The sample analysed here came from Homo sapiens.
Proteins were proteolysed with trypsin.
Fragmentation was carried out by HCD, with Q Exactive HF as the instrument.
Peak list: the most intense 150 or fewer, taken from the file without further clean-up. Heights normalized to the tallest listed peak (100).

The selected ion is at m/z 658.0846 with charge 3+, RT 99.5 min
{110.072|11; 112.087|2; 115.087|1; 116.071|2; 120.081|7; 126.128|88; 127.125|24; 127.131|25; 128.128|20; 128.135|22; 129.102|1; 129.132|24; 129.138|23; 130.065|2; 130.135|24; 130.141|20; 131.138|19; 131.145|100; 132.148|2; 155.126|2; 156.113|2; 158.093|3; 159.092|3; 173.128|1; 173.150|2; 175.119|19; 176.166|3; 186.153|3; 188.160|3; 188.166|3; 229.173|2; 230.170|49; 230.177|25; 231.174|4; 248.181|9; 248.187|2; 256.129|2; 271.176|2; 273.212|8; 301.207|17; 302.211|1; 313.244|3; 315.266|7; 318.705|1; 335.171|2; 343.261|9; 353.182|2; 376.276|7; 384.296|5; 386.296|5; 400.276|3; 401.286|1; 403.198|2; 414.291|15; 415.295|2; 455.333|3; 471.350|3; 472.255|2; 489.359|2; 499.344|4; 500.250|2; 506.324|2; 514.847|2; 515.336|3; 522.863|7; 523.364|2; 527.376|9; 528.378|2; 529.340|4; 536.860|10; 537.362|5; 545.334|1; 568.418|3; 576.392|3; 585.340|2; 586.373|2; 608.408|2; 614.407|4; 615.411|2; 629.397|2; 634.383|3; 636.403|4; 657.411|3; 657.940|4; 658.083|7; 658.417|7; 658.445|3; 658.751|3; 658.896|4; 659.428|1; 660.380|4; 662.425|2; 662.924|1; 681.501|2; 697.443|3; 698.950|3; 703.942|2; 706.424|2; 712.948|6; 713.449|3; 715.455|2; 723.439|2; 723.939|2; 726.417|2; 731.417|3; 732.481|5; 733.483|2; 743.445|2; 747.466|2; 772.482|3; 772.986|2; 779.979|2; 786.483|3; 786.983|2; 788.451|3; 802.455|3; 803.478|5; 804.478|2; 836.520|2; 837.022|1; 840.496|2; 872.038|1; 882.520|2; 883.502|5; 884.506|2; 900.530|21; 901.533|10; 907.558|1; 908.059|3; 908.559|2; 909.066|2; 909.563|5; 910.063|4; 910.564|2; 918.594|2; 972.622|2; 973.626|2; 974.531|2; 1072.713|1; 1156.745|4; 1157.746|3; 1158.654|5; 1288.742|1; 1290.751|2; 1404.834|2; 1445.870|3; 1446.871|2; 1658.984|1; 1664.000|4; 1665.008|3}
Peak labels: y1 +R (175.119), y3 +LL (401.286), y6 +GTF (706.424), y7 +P (803.478), y8 +P (900.530), y9 2+ +K[TMT6plex] (629.397), y11 +ST (1445.870), y11 2+ (723.439), y12 2+ +L (779.979), y13 2+ +I (836.520), b1 +[TMT6plex]-A (301.207), b2 +I (414.291), b3 +L (527.376), b4 +S (614.407), b5 +T (715.455), b6 +K[TMT6plex] (1072.713), b6 2+ (536.860), b9 2+ +PPG (662.425), b10 2+ +T (712.948), b11 2+ +F (786.483), y1-NH3 (158.093), y2-NH3 (271.176), y8-H2O (882.520), y8-NH3 (883.502), b5-H2O (697.443), b10-H2O 2+ (703.942), a1 (273.212), a2 (386.296), prec 3+ (658.083), internal-PGT (256.129), internal-PPGT (353.182), internal-PGTF (403.198), internal-PPGTF (500.250), internal-LSTK[TMT6plex] (659.428), imm R-NH3 (112.087), imm F (120.081), tag ion (230.170), reporter ion (126.128), reporter ion (127.125), reporter ion (127.131), reporter ion (128.128), reporter ion (128.135), reporter ion (129.132), reporter ion (129.138), reporter ion (130.135), reporter ion (130.141), reporter ion (131.138), reporter ion (131.145), reporter ion M+1 (132.148), tag ion M+1 (231.174), b1 M+1 (302.211), b2 M+1 (415.295), b3 M+1 (528.378), b6 2+ M+1 (537.362), b4 M+1 (615.411), prec 3+ M+1 (658.417), prec 3+ M+2 (658.751), b9 2+ M+1 (662.924), b10 2+ M+1 (713.449), y11 2+ M+1 (723.939), b11 2+ M+1 (786.983), y7 M+1 (804.478), y13 2+ M+1 (837.022), y8-NH3 M+1 (884.506), y8 M+1 (901.533), y11 M+1 (1446.871)
Candidates, best first:
* [TMT6plex]-AILSTK[TMT6plex]PPGTFLLR, 0.99
Elemental formula: C87[13C]8H160N20[15N]2O22
Explained intensity: 71%
Measured neutral mass: 1971.232 Da